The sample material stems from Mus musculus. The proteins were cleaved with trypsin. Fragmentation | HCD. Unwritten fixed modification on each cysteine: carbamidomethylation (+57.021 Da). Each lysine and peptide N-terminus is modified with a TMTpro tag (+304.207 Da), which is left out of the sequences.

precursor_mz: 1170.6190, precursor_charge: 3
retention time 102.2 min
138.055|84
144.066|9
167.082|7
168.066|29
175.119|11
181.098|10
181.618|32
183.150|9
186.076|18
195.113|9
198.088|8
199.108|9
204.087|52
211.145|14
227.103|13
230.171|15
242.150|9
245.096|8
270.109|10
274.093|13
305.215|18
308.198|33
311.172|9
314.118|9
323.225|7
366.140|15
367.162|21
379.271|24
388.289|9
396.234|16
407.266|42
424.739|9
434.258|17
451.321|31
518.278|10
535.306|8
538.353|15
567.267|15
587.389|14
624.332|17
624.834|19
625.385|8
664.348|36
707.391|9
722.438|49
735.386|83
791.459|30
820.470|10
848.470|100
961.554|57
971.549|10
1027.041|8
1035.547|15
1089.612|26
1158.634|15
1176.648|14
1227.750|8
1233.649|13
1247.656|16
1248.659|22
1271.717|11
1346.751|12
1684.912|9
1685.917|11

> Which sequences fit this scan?
ETEALLQSIGISPEPPLVPTPM(+15.99)S(+79.97)PSSK (confidence 99%)

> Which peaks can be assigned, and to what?
848.470 (b5), 735.386 (b4), 961.554 (b6), 722.438 (y4), 407.266 (internal PPLV), 664.348 (b3), 308.198 (internal PPL), 451.321 (y1), 791.459 (y5-H3PO4), 1089.612 (b7), 305.215 (intact tag), 434.258 (b1), 396.234 (y5-H3PO4 2+), 538.353 (y2), 1035.547 (y7-H3PO4), 1158.634 (b8-H2O), 567.267 (y7 2+), 1176.648 (b8), 211.145 (internal PL), 1233.649 (y9-H3PO4), 227.103 (internal PE), 1346.751 (b10), 1271.717 (b9-H2O), 518.278 (y7-H3PO4 2+), 820.470 (a5), 181.098 (internal PT-H2O), 183.150 (internal PL-CO), 707.391 (a4), 199.108 (internal PT), 195.113 (internal PP), 242.150 (internal LQ), 245.096 (internal PM(+15.99)), 535.306 (b2), 625.385 (y3)

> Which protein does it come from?
Cytoplasmic dynein 1 intermediate chain 1 (Dync1i1, O88485), residues 58 to 84.

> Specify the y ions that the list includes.
y1, y2, y3, y4 and y7.

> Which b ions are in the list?
b1, b2, b3, b4, b5, b6, b7, b8 and b10.

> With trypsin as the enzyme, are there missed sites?
Count: 0.